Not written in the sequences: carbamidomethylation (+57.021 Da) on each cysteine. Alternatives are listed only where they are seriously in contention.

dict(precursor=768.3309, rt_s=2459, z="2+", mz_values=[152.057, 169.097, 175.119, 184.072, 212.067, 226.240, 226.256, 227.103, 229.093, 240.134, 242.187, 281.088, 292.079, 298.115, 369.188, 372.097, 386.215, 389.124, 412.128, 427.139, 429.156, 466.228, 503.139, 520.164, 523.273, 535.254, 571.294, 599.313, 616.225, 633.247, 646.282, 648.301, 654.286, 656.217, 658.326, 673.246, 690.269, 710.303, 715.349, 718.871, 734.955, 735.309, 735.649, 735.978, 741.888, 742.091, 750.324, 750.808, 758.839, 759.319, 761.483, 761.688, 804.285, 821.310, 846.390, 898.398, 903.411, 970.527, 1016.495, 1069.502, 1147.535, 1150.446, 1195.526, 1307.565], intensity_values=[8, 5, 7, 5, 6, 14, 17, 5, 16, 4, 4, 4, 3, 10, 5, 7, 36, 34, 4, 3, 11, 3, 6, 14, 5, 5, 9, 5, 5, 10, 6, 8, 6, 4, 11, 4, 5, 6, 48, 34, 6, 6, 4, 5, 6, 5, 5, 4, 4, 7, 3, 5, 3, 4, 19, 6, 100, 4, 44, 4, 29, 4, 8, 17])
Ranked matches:
  NNCMLGMGSGQPNR [confident, 99%]
PTMs: only the fixed ones; Molecular formula: C58H98N22O21S3; Precursor mass error: +2.2 ppm; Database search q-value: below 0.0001; Measured neutral mass: 1534.647 Da; Stretches of unproven order: G10-Q11, P12-N13
Annotated peaks: 903.411 y_9, 715.349 y_7, 1016.495 y_10, 386.215 y_3, 389.124 b_3, 1147.535 y_11, 846.390 y_8, 1307.565 y_12, 229.093 b_2, 520.164 b_4, 658.326 y_6, 633.247 b_5, 571.294 y_5, 759.319 prec-H2O++, 175.119 y_1, 372.097 b_3-NH3, 503.139 b_4-NH3, 654.286 y_12++, 212.067 b_2-NH3, 690.269 b_6, 369.188 y_3-NH3, 616.225 b_5-NH3, 673.246 b_6-NH3, 1150.446 b_11, 821.310 b_7, 292.079 internal-CM, 804.285 b_7-NH3

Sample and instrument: Sample species: Arabidopsis thaliana. Experimental condition: strain: Col-0; genotype: wild type; material: shoot; treatment: abscisic acid (ABA); dose: 50 µM; time: 90 min; extract: phosphopeptide enrichment (HAMMOC). Protease: trypsin. Instrument: Q Exactive, HCD.